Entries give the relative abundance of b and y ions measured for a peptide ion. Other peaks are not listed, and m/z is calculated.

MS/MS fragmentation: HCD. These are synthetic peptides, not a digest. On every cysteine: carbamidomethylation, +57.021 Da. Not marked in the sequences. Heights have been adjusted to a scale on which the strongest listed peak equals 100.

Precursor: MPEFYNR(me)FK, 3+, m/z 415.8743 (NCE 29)
147.113 8 y1
294.181 5 y2
358.143 2 b3
371.206 10 y5 2+
444.740 38 y6 2+
464.298 7 y3
509.261 34 y7 2+
557.788 94 y8 2+
578.341 30 y4
741.404 57 y5
888.473 100 y6
1017.515 52 y7

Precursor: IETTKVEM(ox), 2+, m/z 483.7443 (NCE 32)
166.053 18 y1
243.134 53 b2
295.096 7 y2
344.182 3 b3
394.164 10 y3
522.259 21 y4
623.307 24 y5
672.393 2 b6
724.355 100 y6
801.435 2 b7
853.397 46 y7

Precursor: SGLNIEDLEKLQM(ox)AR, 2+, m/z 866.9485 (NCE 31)
175.119 16 y1
246.156 12 y2
258.145 40 b3
372.188 100 b4
393.191 16 y3
485.272 44 b5
521.250 44 y4
560.295 8 y9 2+
614.314 16 b6
624.816 20 y10 2+
634.334 48 y5
681.358 32 y11 2+
729.341 20 b7
738.380 56 y12 2+
762.429 48 y6
794.922 20 y13 2+
823.433 12 y14 2+
842.425 12 b8
891.472 48 y7
971.468 12 b9
1004.556 40 y8
1099.563 4 b10
1119.583 60 y9
1212.647 12 b11
1248.625 100 y10
1340.706 8 b12
1361.709 24 y11
1475.752 8 y12

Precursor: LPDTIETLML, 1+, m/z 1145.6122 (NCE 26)
427.219 34 b4
540.303 37 b5
669.345 41 b6
770.393 73 b7
883.477 100 b8
1014.518 64 b9
1032.528 8 y9

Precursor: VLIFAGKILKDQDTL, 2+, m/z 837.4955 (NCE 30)
132.102 3 y1
213.160 100 b2
233.150 5 y2
326.244 51 b3
348.177 2 y3
473.312 9 b4
476.235 4 y4
544.349 7 b5
591.262 3 y5
599.882 4 b11 2+
601.343 9 y11 2+
663.911 2 b12 2+
674.877 18 y12 2+
719.357 25 y6
721.424 16 b13 2+
729.466 7 b7
731.419 25 y13 2+
771.948 4 b14 2+
832.441 22 y7
842.550 17 b8
945.525 19 y8
955.634 10 b9
1073.620 6 y9
1083.729 3 b10
1130.642 29 y10
1198.756 3 b11
1201.679 24 y11
1326.814 2 b12
1348.747 14 y12
1461.831 8 y13

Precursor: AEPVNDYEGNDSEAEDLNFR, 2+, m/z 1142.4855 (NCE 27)
175.119 8 y1
201.087 5 b2
298.140 10 b3
322.187 7 y2
397.208 3 b4
436.230 14 y3
511.251 2 b5
549.314 16 y4
626.278 2 b6
664.341 13 y5
789.341 5 b7
793.384 10 y6
829.850 3 y14 2+
864.421 17 y7
918.384 6 b8
944.385 6 y16 2+
993.464 6 y8
1042.446 100 y18 2+
1080.496 21 y9
1089.448 2 b10
1195.523 11 y10
1309.566 6 y11
1366.587 37 y12
1420.550 4 b13
1495.630 20 y13
1658.693 14 y14
1773.720 8 y15
1887.763 9 y16

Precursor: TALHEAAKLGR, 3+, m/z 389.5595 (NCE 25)
173.092 27 b2
173.116 2 y3 2+
175.119 3 y1
232.140 8 y2
237.163 5 y4 2+
272.682 2 y5 2+
286.176 1 b3
308.200 5 y6 2+
312.161 1 b6 2+
345.224 23 y3
372.722 8 y7 2+
423.235 3 b4
441.251 84 y8 2+
473.319 7 y4
497.793 100 y9 2+
533.312 35 y10 2+
544.357 7 y5
552.278 3 b5
615.394 15 y6
623.315 5 b6
694.352 5 b7
744.436 26 y7
881.495 1 y8

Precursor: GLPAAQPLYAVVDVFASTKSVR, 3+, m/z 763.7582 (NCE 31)
171.113 7 b2
175.119 9 y1
268.166 8 b3
274.187 1 y2
339.203 9 b4
361.219 7 y3
410.240 12 b5
448.253 5 y8 2+
489.314 3 y4
497.788 4 y9 2+
538.298 5 b6
555.301 4 y10 2+
590.362 3 y5
604.835 6 y11 2+
635.351 2 b7
654.370 4 y12 2+
677.394 15 y6
689.888 7 y13 2+
748.431 18 y7
771.422 13 y14 2+
827.962 6 y15 2+
876.488 100 y16 2+
895.500 28 y8
911.499 8 b9
940.517 10 y17 2+
976.036 12 y18 2+
994.568 11 y9
1011.555 8 y19 2+
1060.081 8 y20 2+
1109.595 25 y10
1208.663 24 y11
1307.732 10 y12
1378.769 10 y13
1541.832 4 y14
1751.969 4 y16

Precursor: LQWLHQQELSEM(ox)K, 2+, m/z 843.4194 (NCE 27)
147.113 14 y1
242.150 100 b2
294.148 54 y2
423.191 12 y3
428.229 78 b3
510.223 41 y4
532.270 8 b8 2+
541.313 21 b4
573.266 50 y9 2+
623.307 24 y5
629.808 14 y10 2+
632.328 6 b10 2+
678.372 34 b5
722.848 99 y11 2+
752.349 11 y6
786.877 21 y12 2+
806.431 24 b6
880.408 22 y7
934.489 21 b7
1008.467 37 y8
1063.532 37 b8
1145.526 90 y9
1176.616 38 b9
1258.610 29 y10
1263.648 11 b10
1392.691 29 b11
1444.689 40 y11

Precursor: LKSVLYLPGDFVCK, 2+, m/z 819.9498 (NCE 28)
147.113 3 y1
242.186 23 b2
307.143 17 y2
329.218 8 b3
406.212 3 y3
428.287 11 b4
541.371 13 b5
553.280 10 y4
668.307 2 y5
704.434 17 b6
725.329 3 y6
763.408 8 y13 2+
817.518 31 b7
822.381 100 y7
935.466 30 y8
1086.619 2 b10
1098.529 35 y9
1211.613 22 y10
1233.688 1 b11
1310.681 6 y11
1332.756 4 b12
1397.713 24 y12
1492.787 1 b13